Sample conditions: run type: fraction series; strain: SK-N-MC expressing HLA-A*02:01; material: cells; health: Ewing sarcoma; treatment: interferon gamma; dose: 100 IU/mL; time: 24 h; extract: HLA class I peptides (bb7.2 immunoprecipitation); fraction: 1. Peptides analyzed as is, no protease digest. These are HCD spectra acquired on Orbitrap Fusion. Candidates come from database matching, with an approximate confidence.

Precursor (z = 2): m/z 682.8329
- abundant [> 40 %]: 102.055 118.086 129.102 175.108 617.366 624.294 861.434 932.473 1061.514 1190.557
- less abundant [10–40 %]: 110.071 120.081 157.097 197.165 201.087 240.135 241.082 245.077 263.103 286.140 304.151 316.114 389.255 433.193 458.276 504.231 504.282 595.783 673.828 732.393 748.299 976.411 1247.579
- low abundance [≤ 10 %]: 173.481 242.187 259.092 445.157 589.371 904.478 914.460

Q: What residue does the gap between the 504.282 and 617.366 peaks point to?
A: It works out to 113.084, which fits leucine or isoleucine (L/I) (residue mass 113.084).

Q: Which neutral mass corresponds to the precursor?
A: 1363.651 Da = 2 × (m/z − 1.00728).

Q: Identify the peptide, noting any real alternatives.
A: KIFDIDEAEEGV (prob. 0.99)

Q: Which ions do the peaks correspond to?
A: {"102.06": "imm(E)", "118.09": "y(1)", "120.08": "imm(F)", "157.10": "y(2)-18", "175.11": "y(2)", "201.09": "int EA", "241.08": "int EE-18", "242.19": "b(2)", "245.08": "int DE", "259.09": "int EE", "263.10": "int FD", "286.14": "y(3)-18", "304.15": "y(3)", "316.11": "int DEA", "389.26": "b(3)", "433.19": "y(4)", "445.16": "int DEAE", "504.23": "y(5)", "504.28": "b(4)", "589.37": "a(5)", "595.78": "b(10)^2", "617.37": "b(5)", "624.29": "b(11)^2", "673.83": "precursor-18^2", "732.39": "b(6)", "748.30": "y(7)", "861.43": "b(7)", "904.48": "a(8)", "914.46": "b(8)-18", "932.47": "b(8)", "976.41": "y(9)", "1061.51": "b(9)", "1190.56": "b(10)", "1247.58": "b(11)"}

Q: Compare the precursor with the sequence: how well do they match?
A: Computed m/z 682.8326, giving +0.4 ppm error.

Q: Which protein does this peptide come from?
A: Eukaryotic translation initiation factor 2 subunit 2 (EIF2S2, P20042), residues 87 to 98.